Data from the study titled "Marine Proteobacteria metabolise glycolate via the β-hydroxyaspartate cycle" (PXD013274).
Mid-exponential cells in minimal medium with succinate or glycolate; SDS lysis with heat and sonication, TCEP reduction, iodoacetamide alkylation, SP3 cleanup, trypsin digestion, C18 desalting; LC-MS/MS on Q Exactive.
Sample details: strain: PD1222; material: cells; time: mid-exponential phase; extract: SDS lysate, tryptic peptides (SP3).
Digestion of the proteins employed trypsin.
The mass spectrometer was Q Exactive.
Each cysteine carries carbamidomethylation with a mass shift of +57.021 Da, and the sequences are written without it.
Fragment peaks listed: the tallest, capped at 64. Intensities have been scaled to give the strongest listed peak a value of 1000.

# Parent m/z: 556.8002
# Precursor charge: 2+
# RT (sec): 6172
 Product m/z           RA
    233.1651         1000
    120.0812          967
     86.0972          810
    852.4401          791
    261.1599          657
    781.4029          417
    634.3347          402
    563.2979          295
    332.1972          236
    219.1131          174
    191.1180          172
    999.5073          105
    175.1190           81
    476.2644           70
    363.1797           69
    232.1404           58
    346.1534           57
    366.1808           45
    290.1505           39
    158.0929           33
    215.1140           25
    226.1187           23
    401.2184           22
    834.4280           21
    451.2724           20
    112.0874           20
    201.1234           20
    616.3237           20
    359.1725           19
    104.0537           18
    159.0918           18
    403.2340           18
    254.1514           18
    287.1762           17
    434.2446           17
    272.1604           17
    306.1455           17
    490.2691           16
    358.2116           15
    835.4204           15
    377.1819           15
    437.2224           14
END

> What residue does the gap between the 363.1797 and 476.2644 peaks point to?
The interval measures 113.0847 and matches leucine or isoleucine (L/I), residue mass 113.0841.

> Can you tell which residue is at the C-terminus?
R, that is, arginine.

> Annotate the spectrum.
175.12: y1; 232.14: y2; 363.18: y3; 476.26: y4; 563.30: y5; 634.33: y6; 781.40: y7; 852.44: y8; 999.51: y9; 261.16: b2; 332.20: b3; 158.09: y1-17; 215.11: y2-17; 346.15: y3-17; 616.32: y6-18; 834.43: y8-18; 835.42: y8-17; 233.17: a2; 191.12: int(FA-28); 201.12: int(SL); 219.11: int(FA); 254.15: int(ASL-18); 272.16: int(ASL); 290.15: int(AFA); 306.15: int(FAS); 366.18: int(FAF); 377.18: int(AFAS); 86.10: L/I immonium; 104.05: M immonium; 112.09: R-17 immonium; 120.08: F immonium

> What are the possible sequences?
LFAFASLMGR (very strong)

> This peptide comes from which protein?
Chromosomal replication initiator protein DnaA (dnaA, A1B5X3), residues 324 to 333.

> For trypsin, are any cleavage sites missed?
The peptide contains none.

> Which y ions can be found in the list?
y1, y2, y3, y4, y5, y6, y7, y8 and y9.